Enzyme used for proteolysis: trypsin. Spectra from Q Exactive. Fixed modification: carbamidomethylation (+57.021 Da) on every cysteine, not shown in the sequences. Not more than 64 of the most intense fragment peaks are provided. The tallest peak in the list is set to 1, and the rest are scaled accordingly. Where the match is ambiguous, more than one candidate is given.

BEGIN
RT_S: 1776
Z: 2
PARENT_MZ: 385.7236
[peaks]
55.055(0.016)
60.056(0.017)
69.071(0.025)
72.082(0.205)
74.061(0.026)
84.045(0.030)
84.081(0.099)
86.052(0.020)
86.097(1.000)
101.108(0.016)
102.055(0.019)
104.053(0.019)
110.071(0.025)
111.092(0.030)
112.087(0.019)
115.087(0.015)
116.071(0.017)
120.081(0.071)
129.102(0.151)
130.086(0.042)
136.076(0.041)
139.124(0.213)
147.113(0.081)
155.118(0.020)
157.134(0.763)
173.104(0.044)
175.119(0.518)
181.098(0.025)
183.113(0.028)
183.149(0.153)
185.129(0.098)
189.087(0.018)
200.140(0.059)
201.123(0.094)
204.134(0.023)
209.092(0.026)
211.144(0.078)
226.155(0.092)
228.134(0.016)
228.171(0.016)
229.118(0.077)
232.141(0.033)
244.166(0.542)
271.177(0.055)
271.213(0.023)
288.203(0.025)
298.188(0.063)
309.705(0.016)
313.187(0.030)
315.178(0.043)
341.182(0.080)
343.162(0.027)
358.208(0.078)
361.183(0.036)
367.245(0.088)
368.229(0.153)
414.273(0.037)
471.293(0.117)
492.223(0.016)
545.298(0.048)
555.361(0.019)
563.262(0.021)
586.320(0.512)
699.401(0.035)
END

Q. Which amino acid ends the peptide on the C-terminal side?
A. Lysine, written K.

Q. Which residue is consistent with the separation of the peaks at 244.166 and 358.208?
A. Peak-to-peak difference 114.042; matches asparagine (N), residue mass 114.043.

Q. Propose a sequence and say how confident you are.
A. AIDLNPK
Probability: 99%

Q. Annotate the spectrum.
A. 147.113 -> y1+, 244.166 -> y2+, 358.208 -> y3+, 471.293 -> y4+, 586.320 -> y5+, 699.401 -> y6+, 185.129 -> b2+, 129.102 -> y1-H2O+, 130.086 -> y1-NH3+, 226.155 -> y2-H2O+, 341.182 -> y3-NH3+, 157.134 -> a2+, 200.140 -> int. LN-CO, 201.123 -> int. ID-CO, 228.134 -> int. LN, 229.118 -> int. ID, 343.162 -> int. DLN, 84.081 -> imm K-NH3, 86.097 -> imm L/I, 101.108 -> imm K